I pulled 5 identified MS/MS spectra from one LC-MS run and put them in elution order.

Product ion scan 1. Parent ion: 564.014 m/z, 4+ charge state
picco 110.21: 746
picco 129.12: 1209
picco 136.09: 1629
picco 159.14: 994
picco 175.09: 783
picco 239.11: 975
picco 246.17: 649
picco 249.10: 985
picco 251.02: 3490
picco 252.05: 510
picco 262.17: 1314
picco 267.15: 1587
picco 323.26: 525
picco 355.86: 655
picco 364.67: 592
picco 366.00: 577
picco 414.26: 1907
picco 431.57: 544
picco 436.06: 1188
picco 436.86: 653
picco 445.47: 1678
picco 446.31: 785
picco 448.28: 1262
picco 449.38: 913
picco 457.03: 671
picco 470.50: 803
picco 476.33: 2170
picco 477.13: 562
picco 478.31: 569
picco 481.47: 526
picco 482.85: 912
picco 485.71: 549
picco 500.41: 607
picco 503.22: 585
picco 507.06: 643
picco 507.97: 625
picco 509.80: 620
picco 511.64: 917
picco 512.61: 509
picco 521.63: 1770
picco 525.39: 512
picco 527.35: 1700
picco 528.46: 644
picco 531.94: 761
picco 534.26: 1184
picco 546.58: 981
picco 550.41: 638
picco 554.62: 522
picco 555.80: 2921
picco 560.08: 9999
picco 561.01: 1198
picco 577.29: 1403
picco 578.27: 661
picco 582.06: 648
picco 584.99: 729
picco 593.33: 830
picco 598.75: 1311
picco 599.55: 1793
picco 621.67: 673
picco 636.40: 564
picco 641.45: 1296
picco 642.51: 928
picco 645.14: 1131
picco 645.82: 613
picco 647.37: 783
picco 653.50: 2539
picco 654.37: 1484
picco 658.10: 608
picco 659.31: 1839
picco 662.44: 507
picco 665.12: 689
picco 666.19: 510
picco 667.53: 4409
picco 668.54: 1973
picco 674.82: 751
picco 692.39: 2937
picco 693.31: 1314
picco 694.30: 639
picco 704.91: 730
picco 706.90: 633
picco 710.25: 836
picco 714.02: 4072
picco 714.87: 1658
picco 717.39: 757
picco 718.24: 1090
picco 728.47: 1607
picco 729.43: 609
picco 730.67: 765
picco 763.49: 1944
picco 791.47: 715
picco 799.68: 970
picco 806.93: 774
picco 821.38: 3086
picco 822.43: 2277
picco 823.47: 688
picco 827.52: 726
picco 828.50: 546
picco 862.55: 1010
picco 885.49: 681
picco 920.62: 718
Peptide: RVSALNSVHCEHVEDEGESR (prob. 0.90)
Observed mass: 2252.027 Da
Ion assignments: y_1 +R (175.09), y_2 +S (262.17), y_4 +GE (448.28), y_5 +E (577.29), y_6 +D (692.39), y_7 +E (821.38), y_11^2 (645.14), y_12^2 +H (714.02), y_13^2 +V (763.49), y_14^2 +S (806.93), b_4 (414.26), b_5 +L (527.35), b_6 +N (641.45), b_7 +S (728.47), b_8 +V (827.52), b_9^2 +H (482.85), b_10^2 +C (534.26), b_11^2 +E (598.75), b_12^2 +H (667.53), b_5 13C (528.46), y_5 13C (578.27), y_6 13C (693.31), b_7 13C (729.43)

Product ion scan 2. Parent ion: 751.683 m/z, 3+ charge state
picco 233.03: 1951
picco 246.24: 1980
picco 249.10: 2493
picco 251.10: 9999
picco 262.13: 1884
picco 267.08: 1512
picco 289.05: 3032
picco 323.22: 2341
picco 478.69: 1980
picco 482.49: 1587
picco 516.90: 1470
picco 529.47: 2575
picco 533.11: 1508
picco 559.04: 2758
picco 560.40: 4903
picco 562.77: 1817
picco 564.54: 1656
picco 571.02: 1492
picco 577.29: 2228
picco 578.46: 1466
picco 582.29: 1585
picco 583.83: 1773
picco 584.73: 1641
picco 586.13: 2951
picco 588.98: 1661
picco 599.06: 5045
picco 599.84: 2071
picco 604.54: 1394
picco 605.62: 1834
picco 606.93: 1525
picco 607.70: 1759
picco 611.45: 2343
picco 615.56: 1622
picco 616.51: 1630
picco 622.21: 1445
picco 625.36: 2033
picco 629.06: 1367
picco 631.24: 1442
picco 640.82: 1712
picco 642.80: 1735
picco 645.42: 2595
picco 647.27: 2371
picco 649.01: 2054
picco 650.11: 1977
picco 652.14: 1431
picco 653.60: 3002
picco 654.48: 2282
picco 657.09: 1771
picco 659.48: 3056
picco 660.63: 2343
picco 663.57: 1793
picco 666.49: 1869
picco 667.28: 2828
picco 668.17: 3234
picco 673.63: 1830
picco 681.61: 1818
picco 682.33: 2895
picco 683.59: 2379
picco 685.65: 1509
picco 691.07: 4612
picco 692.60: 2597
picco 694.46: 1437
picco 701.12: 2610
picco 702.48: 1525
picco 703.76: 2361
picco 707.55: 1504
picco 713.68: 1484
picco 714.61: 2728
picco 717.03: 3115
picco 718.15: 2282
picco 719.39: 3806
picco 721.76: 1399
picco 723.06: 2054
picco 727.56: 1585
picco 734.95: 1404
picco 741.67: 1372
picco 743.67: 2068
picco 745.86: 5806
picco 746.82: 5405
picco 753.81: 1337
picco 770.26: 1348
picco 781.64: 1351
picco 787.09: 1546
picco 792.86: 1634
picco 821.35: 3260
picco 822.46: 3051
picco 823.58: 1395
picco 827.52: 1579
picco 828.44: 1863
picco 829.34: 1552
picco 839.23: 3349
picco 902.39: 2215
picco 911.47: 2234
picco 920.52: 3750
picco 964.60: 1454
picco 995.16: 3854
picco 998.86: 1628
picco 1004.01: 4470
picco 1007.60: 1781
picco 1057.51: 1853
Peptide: RVSALNSVHCEHVEDEGESR (prob. 0.90)
Observed mass: 2252.027 Da
Ion assignments: y_2 +SR (262.13), y_5 +EGE (577.29), y_7 +ED (821.35), y_8 +V (920.52), y_9 +H (1057.51), y_11^2 +CE (645.42), b_8 (827.52), b_9 +H (964.60), b_11^2 +CE (599.06), b_13^2 +HV (717.03), b_14^2 +E (781.64), b_15^2 +D (839.23), prec-H2O^3 (745.86)

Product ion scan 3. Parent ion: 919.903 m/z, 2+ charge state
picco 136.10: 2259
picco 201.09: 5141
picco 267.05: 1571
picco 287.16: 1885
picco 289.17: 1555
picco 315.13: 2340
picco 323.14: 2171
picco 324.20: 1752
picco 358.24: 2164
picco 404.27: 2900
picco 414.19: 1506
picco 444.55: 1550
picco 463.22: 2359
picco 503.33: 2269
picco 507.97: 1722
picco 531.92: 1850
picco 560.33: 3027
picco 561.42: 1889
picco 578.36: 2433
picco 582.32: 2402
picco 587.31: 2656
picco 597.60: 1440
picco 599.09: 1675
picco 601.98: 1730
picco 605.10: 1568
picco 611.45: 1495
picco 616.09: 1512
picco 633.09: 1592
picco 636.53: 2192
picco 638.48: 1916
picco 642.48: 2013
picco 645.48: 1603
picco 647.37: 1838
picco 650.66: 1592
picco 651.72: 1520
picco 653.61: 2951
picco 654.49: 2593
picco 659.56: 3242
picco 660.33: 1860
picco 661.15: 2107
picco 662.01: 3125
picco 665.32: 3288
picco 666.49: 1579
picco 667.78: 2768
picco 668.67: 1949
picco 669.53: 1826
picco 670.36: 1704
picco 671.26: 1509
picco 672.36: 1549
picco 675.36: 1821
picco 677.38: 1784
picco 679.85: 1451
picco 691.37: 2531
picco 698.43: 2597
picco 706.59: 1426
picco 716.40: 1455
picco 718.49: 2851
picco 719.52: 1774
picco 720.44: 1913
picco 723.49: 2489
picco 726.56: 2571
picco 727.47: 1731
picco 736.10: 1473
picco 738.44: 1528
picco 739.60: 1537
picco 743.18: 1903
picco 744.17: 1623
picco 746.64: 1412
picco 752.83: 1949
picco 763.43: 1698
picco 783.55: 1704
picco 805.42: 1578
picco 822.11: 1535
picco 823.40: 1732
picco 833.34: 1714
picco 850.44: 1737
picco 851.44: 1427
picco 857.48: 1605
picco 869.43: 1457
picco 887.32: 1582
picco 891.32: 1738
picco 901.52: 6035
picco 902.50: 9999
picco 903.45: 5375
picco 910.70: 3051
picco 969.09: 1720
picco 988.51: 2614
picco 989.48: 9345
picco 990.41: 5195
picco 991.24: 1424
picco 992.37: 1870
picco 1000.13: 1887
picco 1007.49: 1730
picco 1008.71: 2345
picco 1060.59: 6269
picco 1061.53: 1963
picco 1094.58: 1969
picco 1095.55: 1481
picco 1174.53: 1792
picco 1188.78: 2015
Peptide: NCSASTSQASPSPCITER (prob. 0.90)
Observed mass: 1837.791 Da
Ion assignments: y_6 (718.49), y_7 +S (805.42), y_8 +P (902.50), y_9 +S (989.48), y_10 +A (1060.59), y_11 +Q (1188.78), y_12^2 +S (638.48), b_5 (463.22), b_9 (850.44), b_2-NH3 (201.09), b_4-H2O (358.24), b_9-NH3 (833.34), b_3-H2O or y_2-NH3 (287.16), prec-H2O^2 (910.70), y_8 13C (903.45), y_9 13C (990.41), y_10 13C (1061.53)

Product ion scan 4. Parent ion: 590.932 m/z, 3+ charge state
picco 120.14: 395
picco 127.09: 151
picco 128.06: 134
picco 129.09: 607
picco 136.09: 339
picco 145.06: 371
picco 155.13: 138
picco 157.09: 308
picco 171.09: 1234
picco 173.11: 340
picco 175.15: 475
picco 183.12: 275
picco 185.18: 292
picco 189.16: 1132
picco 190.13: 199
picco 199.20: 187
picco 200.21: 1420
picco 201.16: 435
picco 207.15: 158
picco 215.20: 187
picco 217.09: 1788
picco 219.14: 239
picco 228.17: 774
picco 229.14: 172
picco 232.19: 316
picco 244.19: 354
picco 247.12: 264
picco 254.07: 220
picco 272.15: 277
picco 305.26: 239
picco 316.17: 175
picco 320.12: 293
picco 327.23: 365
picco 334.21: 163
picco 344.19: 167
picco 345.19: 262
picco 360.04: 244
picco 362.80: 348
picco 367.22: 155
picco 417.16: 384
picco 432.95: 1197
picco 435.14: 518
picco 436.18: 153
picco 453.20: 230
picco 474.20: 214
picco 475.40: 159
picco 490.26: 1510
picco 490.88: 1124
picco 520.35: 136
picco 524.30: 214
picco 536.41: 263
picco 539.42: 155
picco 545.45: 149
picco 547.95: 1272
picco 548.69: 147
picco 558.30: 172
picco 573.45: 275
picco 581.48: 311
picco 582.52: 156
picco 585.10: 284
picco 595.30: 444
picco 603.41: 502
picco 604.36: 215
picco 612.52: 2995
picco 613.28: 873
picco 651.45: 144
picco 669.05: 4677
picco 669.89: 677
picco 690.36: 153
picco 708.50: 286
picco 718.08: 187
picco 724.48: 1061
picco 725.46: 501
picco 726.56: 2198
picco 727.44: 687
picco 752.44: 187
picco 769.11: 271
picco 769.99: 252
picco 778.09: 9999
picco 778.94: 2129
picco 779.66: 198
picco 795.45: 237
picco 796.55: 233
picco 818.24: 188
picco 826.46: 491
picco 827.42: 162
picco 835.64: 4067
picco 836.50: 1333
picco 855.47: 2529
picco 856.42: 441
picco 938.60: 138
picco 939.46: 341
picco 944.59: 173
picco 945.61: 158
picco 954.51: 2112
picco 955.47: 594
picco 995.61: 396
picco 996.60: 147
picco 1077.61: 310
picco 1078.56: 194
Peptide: TDCDIEDDRLAAMFR (prob. 0.90)
Observed mass: 1769.774 Da
Ion assignments: y_1 +R (175.15), y_3 +MF (453.20), y_4 +A (524.30), y_5 +A (595.30), y_6 +L (708.50), y_7^2 +R (432.95), y_8^2 +D (490.26), y_9^2 +D (547.95), y_10^2 +E (612.52), y_11^2 +I (669.05), y_12^2 +D (726.56), y_13^2 +C (778.09), y_14^2 +D (835.64), b_2 +TD (217.09), b_3 +C (320.12), b_4 +D (435.14), y_1-H2O (157.09), b_4-H2O (417.16), a_2 (189.16), immonium F (120.14), b_4 13C (436.18)

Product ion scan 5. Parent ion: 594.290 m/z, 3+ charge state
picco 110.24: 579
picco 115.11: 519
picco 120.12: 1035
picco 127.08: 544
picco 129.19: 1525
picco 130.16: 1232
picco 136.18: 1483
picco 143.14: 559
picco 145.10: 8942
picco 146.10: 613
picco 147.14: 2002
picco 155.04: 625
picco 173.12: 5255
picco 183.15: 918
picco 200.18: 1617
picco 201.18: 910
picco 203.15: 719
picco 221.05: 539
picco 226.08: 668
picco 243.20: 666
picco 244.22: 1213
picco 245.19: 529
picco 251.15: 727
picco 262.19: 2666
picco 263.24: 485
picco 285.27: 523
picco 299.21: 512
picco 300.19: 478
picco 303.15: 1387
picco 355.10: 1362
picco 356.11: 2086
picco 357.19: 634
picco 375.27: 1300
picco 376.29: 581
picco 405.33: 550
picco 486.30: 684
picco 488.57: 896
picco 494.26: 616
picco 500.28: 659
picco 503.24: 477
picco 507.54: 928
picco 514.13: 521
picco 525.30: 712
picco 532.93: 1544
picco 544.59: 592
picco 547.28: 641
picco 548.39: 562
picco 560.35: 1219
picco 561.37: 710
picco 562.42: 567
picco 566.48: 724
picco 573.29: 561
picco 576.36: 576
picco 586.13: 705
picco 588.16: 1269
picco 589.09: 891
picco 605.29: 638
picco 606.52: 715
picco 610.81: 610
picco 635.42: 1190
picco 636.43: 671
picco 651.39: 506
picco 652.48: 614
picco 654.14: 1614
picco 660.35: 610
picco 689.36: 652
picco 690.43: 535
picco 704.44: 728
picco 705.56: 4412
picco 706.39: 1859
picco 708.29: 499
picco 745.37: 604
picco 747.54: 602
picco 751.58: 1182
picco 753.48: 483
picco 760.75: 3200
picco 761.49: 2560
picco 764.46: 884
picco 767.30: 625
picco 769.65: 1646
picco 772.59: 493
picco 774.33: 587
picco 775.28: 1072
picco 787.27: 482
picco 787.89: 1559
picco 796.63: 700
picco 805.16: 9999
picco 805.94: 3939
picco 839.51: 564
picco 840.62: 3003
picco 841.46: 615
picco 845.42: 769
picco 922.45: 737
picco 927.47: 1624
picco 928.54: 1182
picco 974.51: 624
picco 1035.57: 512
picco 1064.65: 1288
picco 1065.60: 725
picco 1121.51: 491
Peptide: TAAQCLEHYEFLLDK (prob. 0.90)
Observed mass: 1779.848 Da
Ion assignments: y_1 +K (147.14), y_2 +D (262.19), y_3 +L (375.27), y_5 +FL (635.42), y_6 +E (764.46), y_7 +Y (927.47), y_8 +H (1064.65), y_8^2 (532.93), y_10^2 +LE (654.14), y_11^2 +C (705.56), y_12^2 +Q (769.65), y_13^2 +A (805.16), y_14^2 +A (840.62), b_2 +TA (173.12), b_3 +A (244.22), b_13^2 (760.75), y_1-H2O (129.19), b_4-NH3 (355.10), b_13-H2O^2 (751.58), a_2 (145.10), a_6 (560.35), immonium H (110.24), immonium F (120.12), immonium Y (136.18), y_7 13C (928.54), y_8 13C (1065.60)

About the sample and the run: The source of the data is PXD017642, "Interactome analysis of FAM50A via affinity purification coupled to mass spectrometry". Sample species: Homo sapiens. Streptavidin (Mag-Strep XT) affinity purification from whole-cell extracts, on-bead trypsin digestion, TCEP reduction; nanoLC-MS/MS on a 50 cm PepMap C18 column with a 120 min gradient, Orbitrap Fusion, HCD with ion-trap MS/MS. Sample conditions: strain: HEK-293T/17; material: cells, whole-cell extract; extract: streptavidin affinity purification, on-bead tryptic digest. Proteolysis was carried out with trypsin. MS instrument: Orbitrap Fusion | fragmentation: HCD. Expect fragment mass errors of up to 0.5 m/z.